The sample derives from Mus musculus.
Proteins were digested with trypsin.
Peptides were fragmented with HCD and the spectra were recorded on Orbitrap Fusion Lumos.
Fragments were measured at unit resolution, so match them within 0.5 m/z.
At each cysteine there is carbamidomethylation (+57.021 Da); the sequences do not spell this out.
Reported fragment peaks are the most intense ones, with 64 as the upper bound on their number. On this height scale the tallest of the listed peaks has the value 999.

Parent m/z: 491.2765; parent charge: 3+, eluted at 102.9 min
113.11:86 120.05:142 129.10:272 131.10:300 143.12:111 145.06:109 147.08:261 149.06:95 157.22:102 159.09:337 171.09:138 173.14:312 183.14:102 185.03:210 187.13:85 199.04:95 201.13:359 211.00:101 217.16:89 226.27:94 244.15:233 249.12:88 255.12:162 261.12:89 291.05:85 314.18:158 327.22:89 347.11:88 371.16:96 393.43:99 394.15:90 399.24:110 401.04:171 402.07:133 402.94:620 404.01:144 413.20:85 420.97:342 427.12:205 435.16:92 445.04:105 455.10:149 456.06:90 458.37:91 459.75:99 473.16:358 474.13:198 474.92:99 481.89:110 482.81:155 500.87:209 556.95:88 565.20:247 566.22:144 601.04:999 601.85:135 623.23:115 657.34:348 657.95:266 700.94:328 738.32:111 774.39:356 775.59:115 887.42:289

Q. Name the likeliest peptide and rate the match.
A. ASLAELISKEWPK
ID confidence: 0.99

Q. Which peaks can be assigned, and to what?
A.
- 129.10: y1-18
- 131.10: a2
- 147.08: y1
- 244.15: y2
- 393.43: b8(2+)
- 413.20: y3-17
- 500.87: y8(2+)
- 565.20: y9(2+)
- 601.04: y10(2+)
- 657.34: y11(2+)
- 700.94: y12(2+)
- 774.39: y6
- 775.59: y6+i
- 887.42: y7

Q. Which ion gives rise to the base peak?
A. The annotation at m/z 601.04 is y10(2+), which stands for the last 10 residues (AELISKEWPK), charge 2+.

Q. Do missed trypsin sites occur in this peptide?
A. Missed after K9; count 1.

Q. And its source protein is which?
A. NACHT, LRR and PYD domains-containing protein 4C (Nlrp4c, Q3TKR3), residues 198 to 210.

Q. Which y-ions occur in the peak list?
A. y1, y2, y6, y7, y8, y9, y10, y11 and y12.